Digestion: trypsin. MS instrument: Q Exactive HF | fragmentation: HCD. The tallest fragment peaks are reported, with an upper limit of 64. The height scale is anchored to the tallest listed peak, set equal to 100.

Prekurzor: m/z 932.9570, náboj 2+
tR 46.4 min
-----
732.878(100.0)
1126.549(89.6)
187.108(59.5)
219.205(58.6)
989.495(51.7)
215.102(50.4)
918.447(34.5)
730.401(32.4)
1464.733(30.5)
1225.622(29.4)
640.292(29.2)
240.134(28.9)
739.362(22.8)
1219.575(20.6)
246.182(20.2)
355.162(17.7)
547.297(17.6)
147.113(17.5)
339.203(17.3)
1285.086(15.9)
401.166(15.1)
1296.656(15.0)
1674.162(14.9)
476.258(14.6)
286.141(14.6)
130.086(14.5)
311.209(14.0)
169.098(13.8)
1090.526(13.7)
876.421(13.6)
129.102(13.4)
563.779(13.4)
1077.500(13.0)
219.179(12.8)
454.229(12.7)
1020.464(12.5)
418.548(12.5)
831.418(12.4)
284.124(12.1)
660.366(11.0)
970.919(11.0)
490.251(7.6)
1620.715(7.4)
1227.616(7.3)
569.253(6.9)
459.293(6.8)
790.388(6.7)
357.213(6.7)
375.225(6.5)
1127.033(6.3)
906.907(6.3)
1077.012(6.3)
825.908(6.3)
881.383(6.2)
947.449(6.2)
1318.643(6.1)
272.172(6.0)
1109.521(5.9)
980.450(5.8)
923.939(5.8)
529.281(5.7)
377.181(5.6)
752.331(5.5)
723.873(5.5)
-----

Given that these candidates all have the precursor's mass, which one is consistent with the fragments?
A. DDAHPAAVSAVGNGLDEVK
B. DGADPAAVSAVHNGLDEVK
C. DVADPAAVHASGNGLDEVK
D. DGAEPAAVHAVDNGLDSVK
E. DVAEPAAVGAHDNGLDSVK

Option: C; peptide: DVADPAAVHASGNGLDEVK. Matched b and y ions by option: 6 for A, 5 for B, 24 for C, 2 for D and 6 for E.

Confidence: secure, 99%
Interpreted peaks:
129.102  y1-H2O
130.086  y1-NH3
147.113  y1
169.098  internal PA
187.108  a2
215.102  b2
240.134  internal PAA
246.182  y2
284.124  internal ADP
286.141  b3
339.203  internal PAAV
355.162  internal ADPA
357.213  y3-H2O
375.225  y3
401.166  b4
476.258  internal PAAVH
490.251  y4
547.297  internal PAAVHA
563.779  y11²⁺
569.253  b6
640.292  b7
660.366  y6
723.873  y15-H2O²⁺
732.878  y15²⁺
739.362  b8
790.388  y16²⁺
825.908  y17²⁺
831.418  y8
876.421  b9
918.447  y9
923.939  precursor-H2O²⁺
947.449  b10
989.495  y10
1109.521  y11-NH3
1126.549  y11
1225.622  y12
1296.656  y13
1464.733  y15